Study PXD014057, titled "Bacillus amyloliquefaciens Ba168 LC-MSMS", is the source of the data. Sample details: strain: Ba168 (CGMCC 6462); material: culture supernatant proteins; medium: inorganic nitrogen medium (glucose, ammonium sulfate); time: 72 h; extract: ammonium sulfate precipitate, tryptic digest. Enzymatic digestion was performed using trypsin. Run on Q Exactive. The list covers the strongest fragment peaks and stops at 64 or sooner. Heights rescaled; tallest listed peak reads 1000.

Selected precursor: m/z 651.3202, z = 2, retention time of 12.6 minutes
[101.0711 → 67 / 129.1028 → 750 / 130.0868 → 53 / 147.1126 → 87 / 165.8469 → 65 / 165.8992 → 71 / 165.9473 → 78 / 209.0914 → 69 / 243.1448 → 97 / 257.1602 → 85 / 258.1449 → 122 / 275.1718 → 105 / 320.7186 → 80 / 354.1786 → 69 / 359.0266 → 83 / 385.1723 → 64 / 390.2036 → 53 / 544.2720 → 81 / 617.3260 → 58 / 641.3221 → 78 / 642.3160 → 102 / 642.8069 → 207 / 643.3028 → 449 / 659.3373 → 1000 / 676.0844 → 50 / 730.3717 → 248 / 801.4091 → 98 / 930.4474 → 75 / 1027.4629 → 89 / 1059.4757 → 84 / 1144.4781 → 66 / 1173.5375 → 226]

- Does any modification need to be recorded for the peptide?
  No modifications to list.

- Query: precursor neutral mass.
  (m/z − 1.00728) × 2 = 1300.626 Da.

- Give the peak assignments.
  147.11 = y1 +K, 275.17 = y2 +Q, 659.34 = y6, 730.37 = y7 +A, 801.41 = y8 +A, 930.45 = y9 +E, 1173.54 = y11 +NE, 243.14 = b2 +KN, 643.30 = b6, 1027.46 = b10, 129.10 = y1-H2O, 130.09 = y1-NH3, 257.16 = y2-H2O, 258.14 = y2-NH3, 544.27 = y5-H2O, 641.32 = y6-H2O, 354.18 = b3-H2O, 642.32 = p-H2O++, 642.81 = p-NH3++, 385.17 = int. PGTE, 101.07 = imm. Q

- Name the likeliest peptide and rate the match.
  KNEEAAPGTEQK
Match confidence: almost certain, 99%

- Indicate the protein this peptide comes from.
  LysM peptidoglycan-binding domain-containing protein (PV946_03545, A0AAP3YCX2), residues 540 to 551.